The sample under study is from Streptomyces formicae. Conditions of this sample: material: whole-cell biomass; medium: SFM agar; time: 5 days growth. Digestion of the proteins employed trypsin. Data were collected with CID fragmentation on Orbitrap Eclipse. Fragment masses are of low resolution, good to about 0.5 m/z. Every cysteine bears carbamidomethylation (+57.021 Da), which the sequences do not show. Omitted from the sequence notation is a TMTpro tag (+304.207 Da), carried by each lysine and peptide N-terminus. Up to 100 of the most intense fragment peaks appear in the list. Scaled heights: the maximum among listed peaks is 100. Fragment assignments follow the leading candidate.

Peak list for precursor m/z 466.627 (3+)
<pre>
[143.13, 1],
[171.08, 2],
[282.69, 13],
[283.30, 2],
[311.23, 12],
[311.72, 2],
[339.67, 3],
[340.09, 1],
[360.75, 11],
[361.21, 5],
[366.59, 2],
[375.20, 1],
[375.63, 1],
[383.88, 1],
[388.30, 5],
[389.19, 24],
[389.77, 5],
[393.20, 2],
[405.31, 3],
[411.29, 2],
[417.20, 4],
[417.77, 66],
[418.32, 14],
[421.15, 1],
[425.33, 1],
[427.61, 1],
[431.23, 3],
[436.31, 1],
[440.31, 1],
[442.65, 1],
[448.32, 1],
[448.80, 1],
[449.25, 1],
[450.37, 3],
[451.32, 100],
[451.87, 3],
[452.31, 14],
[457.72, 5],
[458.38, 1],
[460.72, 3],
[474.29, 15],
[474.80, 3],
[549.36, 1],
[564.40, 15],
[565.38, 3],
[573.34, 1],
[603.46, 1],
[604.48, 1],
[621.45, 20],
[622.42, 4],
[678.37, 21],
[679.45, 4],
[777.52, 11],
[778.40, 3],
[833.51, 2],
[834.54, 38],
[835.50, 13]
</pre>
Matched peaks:
282.69,y2^2
311.23,y3^2
360.75,y4^2
389.19,b4^2
417.77,b5^2
451.32,y1
460.72,precursor-H2O^3
474.29,b6^2
564.40,y2
565.38,y2 isotope
621.45,y3
622.42,y3 isotope
678.37,b3
679.45,b3 isotope
777.52,b4
778.40,b4 isotope
834.54,b5
835.50,b5 isotope
Possible sequences:
  MIEVGLK, probability 0.99
Modifications: only the fixed ones | Elemental formula: C51[13C]14H114N10[15N]4O16S | Explained intensity: 78% | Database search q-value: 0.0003 | Protein's organism: Streptomyces formicae | Neutral mass: 1396.859 Da | Residues the ladder does not order: M1-E3